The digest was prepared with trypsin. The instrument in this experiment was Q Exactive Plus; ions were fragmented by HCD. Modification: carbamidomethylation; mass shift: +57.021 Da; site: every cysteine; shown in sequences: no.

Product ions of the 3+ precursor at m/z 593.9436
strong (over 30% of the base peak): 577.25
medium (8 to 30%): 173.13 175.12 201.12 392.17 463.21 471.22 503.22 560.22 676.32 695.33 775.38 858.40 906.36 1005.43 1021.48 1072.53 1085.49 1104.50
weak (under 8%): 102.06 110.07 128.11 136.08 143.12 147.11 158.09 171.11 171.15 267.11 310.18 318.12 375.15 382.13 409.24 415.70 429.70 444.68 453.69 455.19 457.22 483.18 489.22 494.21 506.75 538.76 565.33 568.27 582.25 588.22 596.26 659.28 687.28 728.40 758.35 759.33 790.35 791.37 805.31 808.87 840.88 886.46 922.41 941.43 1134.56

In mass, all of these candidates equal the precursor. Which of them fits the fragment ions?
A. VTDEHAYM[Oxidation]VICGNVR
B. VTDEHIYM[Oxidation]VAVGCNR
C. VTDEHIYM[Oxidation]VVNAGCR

C fits best.

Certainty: almost certain
Ions assigned:
* 102.06 = Imm-E
* 110.07 = Imm-H
* 136.08 = Imm-Y
* 158.09 = y1-NH3
* 173.13 = a2
* 175.12 = y1
* 201.12 = b2
* 267.11 = internal-EH
* 318.12 = y2-NH3
* 375.15 = y3-NH3
* 382.13 = internal-DEH
* 392.17 = y3
* 429.70 = b7++
* 463.21 = y4
* 483.18 = internal-TDEH
* 494.21 = b8-H2O++
* 503.22 = b8++
* 560.22 = y5-NH3
* 577.25 = y5
* 582.25 = b5
* 659.28 = y6-NH3
* 676.32 = y6
* 695.33 = b6
* 758.35 = y7-NH3
* 775.38 = y7
* 790.35 = y13++
* 808.87 = y14-CH4SO++
* 840.88 = y14++
* 858.40 = b7
* 922.41 = y8
* 1005.43 = b8
* 1021.48 = y9-CH4SO
* 1085.49 = y9
* 1104.50 = b9